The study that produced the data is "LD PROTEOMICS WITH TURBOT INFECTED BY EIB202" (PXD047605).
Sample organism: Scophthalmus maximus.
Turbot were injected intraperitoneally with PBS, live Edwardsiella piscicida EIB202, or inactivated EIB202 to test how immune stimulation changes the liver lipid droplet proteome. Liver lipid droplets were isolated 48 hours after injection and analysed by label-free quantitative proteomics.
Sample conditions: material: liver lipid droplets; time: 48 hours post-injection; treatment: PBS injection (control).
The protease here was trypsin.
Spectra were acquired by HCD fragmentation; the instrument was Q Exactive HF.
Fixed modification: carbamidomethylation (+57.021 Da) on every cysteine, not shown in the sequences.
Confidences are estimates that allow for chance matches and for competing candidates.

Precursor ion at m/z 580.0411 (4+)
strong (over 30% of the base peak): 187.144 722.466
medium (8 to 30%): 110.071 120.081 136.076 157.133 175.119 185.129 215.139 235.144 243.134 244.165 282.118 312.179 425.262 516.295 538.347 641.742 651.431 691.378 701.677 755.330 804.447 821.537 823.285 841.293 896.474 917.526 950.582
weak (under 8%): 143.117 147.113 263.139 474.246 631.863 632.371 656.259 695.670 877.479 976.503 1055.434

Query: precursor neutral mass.
(m/z − 1.00728) × 4 = 2316.135 Da.

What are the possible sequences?
TLEDDHEAGSPSQEVALILHR
Confidence in the match: almost certain

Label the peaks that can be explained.
* 110.071 = immonium H
* 157.133 = internal-AL-28
* 175.119 = y1
* 185.129 = internal-AL
* 187.144 = a2
* 215.139 = b2
* 243.134 = internal-LE
* 312.179 = y2
* 425.262 = y3
* 538.347 = y4
* 631.863 = y11^2
* 651.431 = y5
* 701.677 = y19^3
* 722.466 = y6
* 821.537 = y7
* 950.582 = y8
* 1055.434 = b10

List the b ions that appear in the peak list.
b2 and b10.

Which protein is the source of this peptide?
Alpha-mannosidase (man2a1, A0A8D3CKR9), residues 1054 to 1074 (not unique: other genes encoding it, 1).